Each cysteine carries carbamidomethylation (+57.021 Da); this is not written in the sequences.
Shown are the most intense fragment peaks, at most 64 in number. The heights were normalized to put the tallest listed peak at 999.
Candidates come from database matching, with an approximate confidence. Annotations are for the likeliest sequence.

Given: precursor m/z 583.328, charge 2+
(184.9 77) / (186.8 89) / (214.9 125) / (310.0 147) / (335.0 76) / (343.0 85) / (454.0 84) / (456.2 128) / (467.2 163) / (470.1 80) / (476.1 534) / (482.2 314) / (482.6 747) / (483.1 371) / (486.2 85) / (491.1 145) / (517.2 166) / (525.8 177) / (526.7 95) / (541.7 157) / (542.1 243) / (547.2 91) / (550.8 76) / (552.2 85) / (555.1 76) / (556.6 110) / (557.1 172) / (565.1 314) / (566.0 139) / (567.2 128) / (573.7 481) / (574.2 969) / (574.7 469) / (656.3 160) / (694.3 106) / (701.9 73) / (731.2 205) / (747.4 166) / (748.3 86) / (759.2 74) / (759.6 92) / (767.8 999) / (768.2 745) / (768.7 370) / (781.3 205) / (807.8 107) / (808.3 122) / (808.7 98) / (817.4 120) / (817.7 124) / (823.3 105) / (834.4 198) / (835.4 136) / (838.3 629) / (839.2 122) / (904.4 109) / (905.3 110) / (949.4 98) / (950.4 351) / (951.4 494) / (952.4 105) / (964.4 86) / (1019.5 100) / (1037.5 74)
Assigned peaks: 574.2 [parent-H2O^2]; 838.3 [y8]; 476.1 [y9^2]; 951.4 [y9]; 482.2 [y4]; 781.3 [y7]; 656.3 [a7]; 839.2 [y8 isotope]; 694.3 [y6]; 952.4 [y9 isotope]; 1019.5 [b10]; 335.0 [y3]
Proposed sequence: LTIGSIVM[Oxidation]TSK
Match confidence: very strong, 99%
Mods: oxidation on M8
Molecular formula: C50H92N12O17S
Calculated mass: 1164.6424 Da
Matched intensity: 28%
Cleavages seen: 7 of 10
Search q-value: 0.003
Stretches of unproven order: L1-T2, I6-V7, T9-S10

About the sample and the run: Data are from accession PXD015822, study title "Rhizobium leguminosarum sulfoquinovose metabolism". Sample species: Rhizobium cf. leguminosarum. Conditions of this sample: material: whole cell lysate; treatment: sulfoquinovose. Protease for the digest: trypsin. Acquisition details: instrument LTQ Orbitrap Elite, fragmentation CID. MS2 resolution: low (0.5 m/z tolerance).